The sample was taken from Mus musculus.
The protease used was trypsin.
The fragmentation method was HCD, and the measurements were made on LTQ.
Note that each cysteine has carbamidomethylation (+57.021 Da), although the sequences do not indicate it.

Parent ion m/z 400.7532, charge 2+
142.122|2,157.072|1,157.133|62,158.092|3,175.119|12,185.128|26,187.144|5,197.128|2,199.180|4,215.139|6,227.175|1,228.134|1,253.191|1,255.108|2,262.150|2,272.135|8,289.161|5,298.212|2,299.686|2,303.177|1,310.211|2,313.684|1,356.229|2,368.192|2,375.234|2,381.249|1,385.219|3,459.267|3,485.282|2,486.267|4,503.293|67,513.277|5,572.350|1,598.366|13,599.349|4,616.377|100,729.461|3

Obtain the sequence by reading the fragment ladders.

The precursor at m/z 400.7532, charge 2+, has a neutral mass of 799.492 Da.

Beginning at water plus a proton (19.018), read the y ions from the C-terminus:
y1 175.119: +156.101 = R
y2 289.161: +114.042 = N
y4 503.293: +214.132 = possibly L/I + T (order not shown)
y5 616.377: +113.084 = L/I
y6 729.461: +113.084 = L/I
Beyond the last y ion, up to the whole peptide (MH+): 71.04 = A

b ladder (N-terminus first), start = proton (1.007):
b2 185.128: +184.121 = possibly A + L/I (order not shown)
b3 298.212: +113.084 = L/I

The steps fix ALL<gap 214.132>NR, where a mass stands for residues that they leave open. I and L are not distinguished.

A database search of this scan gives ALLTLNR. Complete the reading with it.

- TL: calculated 214.132, observed 214.132
Its calculated mass is 799.492 Da, and the precursor gives 799.492.

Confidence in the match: strong
Peaks accounted for: y1 +R at 175.119 | y2 +N at 289.161 | y4 +TL at 503.293 | y5 +L at 616.377 | y6 +L at 729.461 | b2 +AL at 185.128 | b3 +L at 298.212 | y1-NH3 at 158.092 | y2-NH3 at 272.135 | y3-NH3 at 385.219 | y4-H2O at 485.282 | y4-NH3 at 486.267 | y5-H2O at 598.366 | y5-NH3 at 599.349 | y5-H2O++ at 299.686 | y6-H2O++ at 356.229 | b4-H2O at 381.249 | a2 at 157.133 | int LT-CO at 187.144 | int LT-H2O at 197.128 | int LL-CO at 199.180 | int LT at 215.139 | int LL at 227.175 | int LN at 228.134